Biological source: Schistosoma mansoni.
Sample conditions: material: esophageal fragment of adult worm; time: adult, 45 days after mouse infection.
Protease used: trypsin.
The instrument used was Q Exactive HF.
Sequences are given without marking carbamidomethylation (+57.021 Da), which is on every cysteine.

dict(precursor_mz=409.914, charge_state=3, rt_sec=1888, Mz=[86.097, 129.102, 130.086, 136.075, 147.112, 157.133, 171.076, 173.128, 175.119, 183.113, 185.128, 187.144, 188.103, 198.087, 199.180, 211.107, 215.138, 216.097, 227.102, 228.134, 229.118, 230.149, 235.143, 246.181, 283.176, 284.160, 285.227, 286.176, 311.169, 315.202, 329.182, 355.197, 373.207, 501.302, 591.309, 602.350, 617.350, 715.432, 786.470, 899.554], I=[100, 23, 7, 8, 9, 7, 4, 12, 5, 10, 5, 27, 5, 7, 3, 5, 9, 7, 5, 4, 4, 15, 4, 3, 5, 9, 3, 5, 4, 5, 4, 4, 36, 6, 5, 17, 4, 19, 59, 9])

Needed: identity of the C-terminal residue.
Lysine, i.e. K.

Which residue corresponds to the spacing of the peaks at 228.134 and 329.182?
Taking the difference yields 101.048, in agreement with threonine (T), residue mass 101.048.

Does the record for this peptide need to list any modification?
None to report.

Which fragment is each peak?
147.112,y_1
373.207,y_3
501.302,y_4
602.350,y_5
715.432,y_6
786.470,y_7
899.554,y_8
228.134,b_2
329.182,b_3
129.102,y_1-18
130.086,y_1-17
355.197,y_3-18
211.107,b_2-17
311.169,b_3-18
157.133,internal IA-28
185.128,internal IA
187.144,internal TI-28
188.103,internal NT-28
198.087,internal NT-18
215.138,internal TI
216.097,internal NT
227.102,internal PE
230.149,internal TK
286.176,internal TIA
86.097,L/I immonium

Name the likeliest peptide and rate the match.
LNTIAITKPEK 0.99

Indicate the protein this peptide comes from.
Putative programmed cell death (c8198_g8_i1, G4VNL4), residues 43 to 53.

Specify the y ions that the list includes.
y1, y3, y4, y5, y6, y7 and y8.

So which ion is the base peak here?
The peak at m/z 86.097 belongs to L/I immonium, i.e. the immonium ion of leucine or isoleucine.

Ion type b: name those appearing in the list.
b2 and b3.